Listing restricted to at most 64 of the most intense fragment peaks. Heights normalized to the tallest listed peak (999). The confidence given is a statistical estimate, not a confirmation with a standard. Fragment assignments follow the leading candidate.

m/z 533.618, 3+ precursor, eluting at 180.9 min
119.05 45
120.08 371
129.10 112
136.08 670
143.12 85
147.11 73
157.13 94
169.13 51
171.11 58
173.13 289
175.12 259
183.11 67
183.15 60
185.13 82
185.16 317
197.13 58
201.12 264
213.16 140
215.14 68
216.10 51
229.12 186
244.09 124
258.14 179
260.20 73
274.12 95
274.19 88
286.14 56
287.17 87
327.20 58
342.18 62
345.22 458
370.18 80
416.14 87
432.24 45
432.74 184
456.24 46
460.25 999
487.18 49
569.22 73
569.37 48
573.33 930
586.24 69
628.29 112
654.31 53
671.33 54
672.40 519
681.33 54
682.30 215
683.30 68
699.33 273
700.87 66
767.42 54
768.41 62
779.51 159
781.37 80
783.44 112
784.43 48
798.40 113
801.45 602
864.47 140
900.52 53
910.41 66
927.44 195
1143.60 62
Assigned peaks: 175.12 [y(1) +R], 274.19 [y(2) +V], 345.22 [y(3) +A], 460.25 [y(4) +D], 573.33 [y(5) +L], 287.17 [y(5)++], 672.40 [y(6) +V], 801.45 [y(7) +E], 900.52 [y(8) +V], 1143.60 [y(11) +GDA], 213.16 [b(2) +LV], 327.20 [b(3) +N], 456.24 [b(4) +E], 628.29 [b(6) +GD], 699.33 [b(7) +A], 798.40 [b(8) +V], 927.44 [b(9) +E], 783.44 [y(7)-H2O], 681.33 [b(7)-H2O], 682.30 [b(7)-NH3], 781.37 [b(8)-NH3], 910.41 [b(9)-NH3], 185.16 [a(2)], 671.33 [a(7)], 143.12 [int. AV-CO], 171.11 [int. AV], 201.12 [int. VE-CO], 216.10 [int. NE-CO], 229.12 [int. VE], 244.09 [int. NE], 286.14 [int. DAV], 416.14 [int. NEGD]
Match: LVNEGDAVEVLDAVR
Confidence: 99%
Lower-ranked matches: none close
PTMs: none
Elemental formula: C68H115N19O25
Theoretical neutral mass: 1597.8312 Da
Cleavages seen: 12 of 14
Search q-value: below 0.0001
Neutral mass: 1597.832 Da

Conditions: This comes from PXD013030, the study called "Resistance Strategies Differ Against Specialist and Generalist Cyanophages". Sample details: organism: Synechococcus; treatment: uninfected. The digest was prepared with trypsin. Fragmentation: HCD; instrument: Q Exactive.